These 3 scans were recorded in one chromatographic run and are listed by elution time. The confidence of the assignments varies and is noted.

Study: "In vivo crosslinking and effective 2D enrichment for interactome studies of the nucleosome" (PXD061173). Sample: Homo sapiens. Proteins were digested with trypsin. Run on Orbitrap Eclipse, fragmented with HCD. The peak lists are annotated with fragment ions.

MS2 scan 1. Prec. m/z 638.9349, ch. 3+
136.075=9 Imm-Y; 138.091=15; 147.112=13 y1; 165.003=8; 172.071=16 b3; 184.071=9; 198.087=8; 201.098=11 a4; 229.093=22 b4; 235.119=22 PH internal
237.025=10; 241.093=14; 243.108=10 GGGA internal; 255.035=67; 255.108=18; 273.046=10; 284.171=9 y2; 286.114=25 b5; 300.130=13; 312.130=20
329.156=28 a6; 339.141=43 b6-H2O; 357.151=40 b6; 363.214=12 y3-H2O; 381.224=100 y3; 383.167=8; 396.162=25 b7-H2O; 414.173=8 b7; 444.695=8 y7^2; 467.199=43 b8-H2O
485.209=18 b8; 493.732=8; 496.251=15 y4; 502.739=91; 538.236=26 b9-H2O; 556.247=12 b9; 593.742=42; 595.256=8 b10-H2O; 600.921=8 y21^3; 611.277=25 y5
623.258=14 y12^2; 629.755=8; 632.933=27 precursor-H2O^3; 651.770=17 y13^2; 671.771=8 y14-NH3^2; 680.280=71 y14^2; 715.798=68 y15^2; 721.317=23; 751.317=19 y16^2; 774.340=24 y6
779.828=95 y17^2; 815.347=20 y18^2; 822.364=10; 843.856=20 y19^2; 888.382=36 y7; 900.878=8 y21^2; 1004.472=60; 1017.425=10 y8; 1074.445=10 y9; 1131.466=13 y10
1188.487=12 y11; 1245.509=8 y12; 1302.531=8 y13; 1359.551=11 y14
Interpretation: GGGGGAGAAGGGGGGENYDDPHK [99%]
Molecular formula: C76H111N27O32 | Explained intensity: 71% | From protein: Heterogeneous nuclear ribonucleoprotein L (HNRNPL, P14866) | Specificity: one end was not made by the enzyme

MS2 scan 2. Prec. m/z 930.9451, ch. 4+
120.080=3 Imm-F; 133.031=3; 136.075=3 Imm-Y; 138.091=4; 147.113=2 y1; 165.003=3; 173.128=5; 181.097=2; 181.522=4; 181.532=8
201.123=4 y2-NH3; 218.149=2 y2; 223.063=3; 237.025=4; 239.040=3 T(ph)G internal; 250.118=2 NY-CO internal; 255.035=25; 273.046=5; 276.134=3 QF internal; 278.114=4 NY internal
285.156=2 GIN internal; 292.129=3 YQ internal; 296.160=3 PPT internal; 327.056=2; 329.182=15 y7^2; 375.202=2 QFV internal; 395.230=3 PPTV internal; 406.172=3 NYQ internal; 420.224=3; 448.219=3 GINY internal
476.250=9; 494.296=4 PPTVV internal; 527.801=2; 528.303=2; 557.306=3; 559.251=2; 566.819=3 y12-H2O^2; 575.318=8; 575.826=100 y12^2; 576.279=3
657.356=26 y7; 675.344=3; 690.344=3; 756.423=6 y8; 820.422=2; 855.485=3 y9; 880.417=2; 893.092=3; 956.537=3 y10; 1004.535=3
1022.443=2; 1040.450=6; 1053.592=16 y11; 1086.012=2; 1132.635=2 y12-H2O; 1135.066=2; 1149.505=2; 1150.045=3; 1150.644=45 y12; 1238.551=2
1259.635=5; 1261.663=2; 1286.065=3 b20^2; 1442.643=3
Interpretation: RT(ph)IQFVDWC(cam)PT(ph)GFKVGINYQPPTVVPGGDLAK [50%] / RTIQFVDWC(cam)PT(ph)GFKVGINY(ph)QPPTVVPGGDLAK [5%]

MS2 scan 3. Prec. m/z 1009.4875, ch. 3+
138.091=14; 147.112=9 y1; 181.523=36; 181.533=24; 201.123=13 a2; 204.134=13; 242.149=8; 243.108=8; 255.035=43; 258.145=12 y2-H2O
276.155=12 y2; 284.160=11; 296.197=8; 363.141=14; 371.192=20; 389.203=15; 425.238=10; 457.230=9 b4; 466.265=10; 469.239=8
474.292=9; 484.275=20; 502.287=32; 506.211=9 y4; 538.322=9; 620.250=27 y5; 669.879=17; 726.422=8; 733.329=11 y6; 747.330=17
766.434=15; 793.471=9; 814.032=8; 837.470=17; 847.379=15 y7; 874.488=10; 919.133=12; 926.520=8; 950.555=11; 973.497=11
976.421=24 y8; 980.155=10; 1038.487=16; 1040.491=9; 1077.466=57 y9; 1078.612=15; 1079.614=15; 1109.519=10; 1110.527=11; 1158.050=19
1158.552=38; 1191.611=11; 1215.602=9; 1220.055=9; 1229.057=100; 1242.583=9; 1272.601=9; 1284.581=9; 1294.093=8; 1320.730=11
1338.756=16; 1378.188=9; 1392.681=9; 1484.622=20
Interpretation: DLIDAIQPGS(ph)INYDLLKTENLNDDEK [75%] / DLIDAIQPGSINY(ph)DLLKTENLNDDEK [10%]
From protein: Plastin-2 (LCP1, P13796)